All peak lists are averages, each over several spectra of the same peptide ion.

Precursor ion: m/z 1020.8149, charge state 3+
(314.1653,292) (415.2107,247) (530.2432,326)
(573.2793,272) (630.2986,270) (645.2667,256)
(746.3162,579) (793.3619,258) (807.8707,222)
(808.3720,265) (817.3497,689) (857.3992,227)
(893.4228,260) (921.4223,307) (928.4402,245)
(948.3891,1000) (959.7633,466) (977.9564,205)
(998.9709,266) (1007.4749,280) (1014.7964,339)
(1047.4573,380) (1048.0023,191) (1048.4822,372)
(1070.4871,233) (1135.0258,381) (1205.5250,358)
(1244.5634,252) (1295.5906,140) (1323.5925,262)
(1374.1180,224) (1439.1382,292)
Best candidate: AIETGTGYGAWLHGEAVAAGTVMATDMSHR
Estimated probability: 99%
Calculated mass: 3059.4229 Da | Intensity explained: 80% | Cleavages seen: 15 of 29 | Residues whose order the peaks leave open: A1-E3, G5-T6, G9-A10, W11-A16, G20-T21, M27-R30
Explained peaks: [(530.2432, "y4"), (645.2667, "y5"), (746.3162, "y6"), (817.3497, "y7"), (948.3891, "y8"), (1047.4573, "y9"), (1205.5250, "y11"), (1070.4871, "y20^2"), (1244.5634, "y24^2"), (1323.5925, "y26^2"), (1374.1180, "y27^2"), (314.1653, "b3"), (415.2107, "b4"), (573.2793, "b6"), (630.2986, "b7"), (793.3619, "b8"), (921.4223, "b10"), (807.8707, "b16^2"), (857.3992, "b17^2"), (928.4402, "b19^2"), (1007.4749, "b21^2"), (1048.0023, "b22-18^2"), (893.4228, "a10"), (1014.7964, "prec-18^3"), (808.3720, "b16^2 13C")]

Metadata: Sample from Zea mays. The spectra were recorded with CID fragmentation.